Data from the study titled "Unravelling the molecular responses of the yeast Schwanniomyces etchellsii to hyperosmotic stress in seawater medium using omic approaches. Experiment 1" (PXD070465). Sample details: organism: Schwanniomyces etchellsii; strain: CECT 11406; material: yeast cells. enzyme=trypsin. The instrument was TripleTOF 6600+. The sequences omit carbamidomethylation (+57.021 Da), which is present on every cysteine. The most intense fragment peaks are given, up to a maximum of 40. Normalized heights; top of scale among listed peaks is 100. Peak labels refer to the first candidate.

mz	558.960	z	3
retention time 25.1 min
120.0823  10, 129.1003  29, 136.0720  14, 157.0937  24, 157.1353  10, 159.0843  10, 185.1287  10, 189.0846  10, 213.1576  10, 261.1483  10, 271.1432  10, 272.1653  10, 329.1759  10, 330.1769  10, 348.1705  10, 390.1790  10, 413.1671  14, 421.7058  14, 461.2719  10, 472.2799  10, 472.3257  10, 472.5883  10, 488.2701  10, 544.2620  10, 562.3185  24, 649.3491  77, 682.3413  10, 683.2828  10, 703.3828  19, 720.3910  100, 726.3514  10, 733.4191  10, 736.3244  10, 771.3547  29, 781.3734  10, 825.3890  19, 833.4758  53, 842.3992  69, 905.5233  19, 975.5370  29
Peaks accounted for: 461.2719 = y5, 562.3185 = y6, 649.3491 = y7, 720.3910 = y8, 833.4758 = y9, 975.5370 = y11, 488.2701 = y11^2+, 271.1432 = b3, 771.3547 = b8, 842.3992 = b9, 825.3890 = b9-NH3, 129.1003 = a2, 185.1287 = internal LA, 189.0846 = internal ST
Peptide call: GVNSNDLAALASTSIGGK (confidence 0.90)
Chemical formula: C69H119N21O27; Monoisotopic mass: 1673.8584 Da; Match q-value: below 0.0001; Measured neutral mass: 1673.858 Da; Order not shown by the fragments: G1-N3, S4-L7, S14-K18